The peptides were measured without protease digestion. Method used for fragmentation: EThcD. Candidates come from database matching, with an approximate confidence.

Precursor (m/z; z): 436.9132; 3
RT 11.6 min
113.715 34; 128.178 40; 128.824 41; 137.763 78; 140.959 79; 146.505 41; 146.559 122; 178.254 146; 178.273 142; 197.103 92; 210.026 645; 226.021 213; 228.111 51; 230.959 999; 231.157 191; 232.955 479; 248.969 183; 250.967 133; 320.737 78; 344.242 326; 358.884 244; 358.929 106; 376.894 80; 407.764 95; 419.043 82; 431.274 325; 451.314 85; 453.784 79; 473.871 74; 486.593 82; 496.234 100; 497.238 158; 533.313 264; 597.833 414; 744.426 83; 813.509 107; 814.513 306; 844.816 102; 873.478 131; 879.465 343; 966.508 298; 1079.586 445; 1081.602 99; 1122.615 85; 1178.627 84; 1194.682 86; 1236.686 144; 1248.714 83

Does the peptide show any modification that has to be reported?
The answer is no.

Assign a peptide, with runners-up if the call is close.
1. GRISRARHNEL, probability 99%

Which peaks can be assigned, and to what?
197.103: b2-NH3
231.157: c2
344.242: c3
407.764: c7^2+
431.274: c4
496.234: z4
497.238: z4+H
533.313: c9^2+
597.833: c10^2+
813.509: c7-H
814.513: c7
879.465: z7
966.508: z8
1079.586: z9

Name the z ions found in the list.
z4, z7, z8 and z9.

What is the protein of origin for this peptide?
Alpha-2-macroglobulin receptor-associated protein (LRPAP1, P30533), residues 347 to 357.